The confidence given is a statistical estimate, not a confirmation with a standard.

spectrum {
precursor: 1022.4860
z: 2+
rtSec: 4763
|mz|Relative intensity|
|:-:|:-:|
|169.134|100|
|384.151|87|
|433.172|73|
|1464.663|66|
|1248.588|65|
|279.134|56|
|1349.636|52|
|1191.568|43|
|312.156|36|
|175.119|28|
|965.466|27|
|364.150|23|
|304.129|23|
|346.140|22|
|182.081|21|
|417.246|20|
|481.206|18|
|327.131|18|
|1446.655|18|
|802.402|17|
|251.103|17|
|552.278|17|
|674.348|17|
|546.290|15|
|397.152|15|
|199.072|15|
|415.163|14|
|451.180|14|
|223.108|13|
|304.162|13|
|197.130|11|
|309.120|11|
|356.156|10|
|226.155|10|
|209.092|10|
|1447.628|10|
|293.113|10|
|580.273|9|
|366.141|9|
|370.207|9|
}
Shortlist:
1) (pyro)-QASGGPVDTGPEYQQELER (0.90)
Calculated mass: 2042.9181 Da
Cleavages seen: 14 of 18
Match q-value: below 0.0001
Species: Felis catus
Order not fixed by the main ion series: Q1-G4, P11-E12
Fragment matches:
169.134 → int(PV-CO)
175.119 → y1+
197.130 → int(PV)
293.113 → int(EY)
304.162 → y2+
309.120 → b4-H2O+
312.156 → int(PVD)
327.131 → b4+
356.156 → a5+
366.141 → b5-H2O+
384.151 → b5+
417.246 → y3+
481.206 → b6+
546.290 → y4+
552.278 → a7+
580.273 → b7+
674.348 → y5+
802.402 → y6+
965.466 → y7+
1191.568 → y9+
1248.588 → y10+
1349.636 → y11+
1446.655 → y12-H2O+
1447.628 → y12-NH3+
1464.663 → y12+

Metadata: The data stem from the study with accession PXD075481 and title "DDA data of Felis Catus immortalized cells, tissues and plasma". The sample under study is from Felis catus. Experimental condition: material: brain tissue; health: healthy. Peptides were generated by digestion with trypsin. Instrument: Q Exactive HF, HCD.